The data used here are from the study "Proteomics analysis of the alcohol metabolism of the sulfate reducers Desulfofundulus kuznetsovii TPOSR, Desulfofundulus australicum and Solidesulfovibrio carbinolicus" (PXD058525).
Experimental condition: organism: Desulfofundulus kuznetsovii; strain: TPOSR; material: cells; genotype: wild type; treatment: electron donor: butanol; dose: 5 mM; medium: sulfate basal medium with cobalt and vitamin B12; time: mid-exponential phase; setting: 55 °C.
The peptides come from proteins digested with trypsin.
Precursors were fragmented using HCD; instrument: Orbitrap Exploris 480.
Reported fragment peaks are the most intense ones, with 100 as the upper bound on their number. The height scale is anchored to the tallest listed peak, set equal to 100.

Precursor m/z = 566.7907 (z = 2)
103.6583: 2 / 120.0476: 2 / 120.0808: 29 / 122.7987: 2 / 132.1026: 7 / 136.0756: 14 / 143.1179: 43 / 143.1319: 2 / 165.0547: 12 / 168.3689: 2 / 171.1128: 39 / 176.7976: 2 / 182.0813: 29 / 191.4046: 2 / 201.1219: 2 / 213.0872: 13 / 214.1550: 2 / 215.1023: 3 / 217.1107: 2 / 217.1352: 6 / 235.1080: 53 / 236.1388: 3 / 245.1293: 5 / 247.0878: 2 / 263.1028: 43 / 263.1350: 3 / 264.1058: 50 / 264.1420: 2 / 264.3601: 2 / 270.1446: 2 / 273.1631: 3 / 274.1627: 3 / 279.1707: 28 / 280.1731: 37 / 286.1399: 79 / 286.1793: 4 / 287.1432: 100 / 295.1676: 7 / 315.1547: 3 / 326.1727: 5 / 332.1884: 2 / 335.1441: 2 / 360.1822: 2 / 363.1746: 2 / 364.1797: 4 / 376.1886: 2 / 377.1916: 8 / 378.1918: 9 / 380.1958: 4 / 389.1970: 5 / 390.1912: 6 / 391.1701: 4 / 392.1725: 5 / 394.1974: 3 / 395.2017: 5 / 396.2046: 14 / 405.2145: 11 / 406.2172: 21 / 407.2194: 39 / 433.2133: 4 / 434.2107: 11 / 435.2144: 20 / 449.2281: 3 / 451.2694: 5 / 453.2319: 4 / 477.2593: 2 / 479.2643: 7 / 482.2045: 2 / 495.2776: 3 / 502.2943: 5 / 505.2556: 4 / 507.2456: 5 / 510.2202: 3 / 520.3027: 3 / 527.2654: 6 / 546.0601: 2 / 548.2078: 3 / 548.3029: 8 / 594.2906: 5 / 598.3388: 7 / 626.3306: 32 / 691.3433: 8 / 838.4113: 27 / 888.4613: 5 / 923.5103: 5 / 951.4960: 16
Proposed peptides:
* FPPGQVPDIY, 98%
Molecular formula: C55H77N11O15 | Monoisotopic mass: 1131.5601 Da | Backbone bonds with an ion: 5 of 9 | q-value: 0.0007 | Termini: one end was not made by the enzyme | Stretches of unproven order: F1-P2, P3-Q5, P7-D8
Ions assigned: y1 at 182.0813; y2 at 295.1676; y4 at 507.2456; b2 at 245.1293; b5 at 527.2654; b6 at 626.3306; b8 at 838.4113; b9 at 951.4960; a2 at 217.1352; a6 at 598.3388; imm. F at 120.0808; imm. Y at 136.0756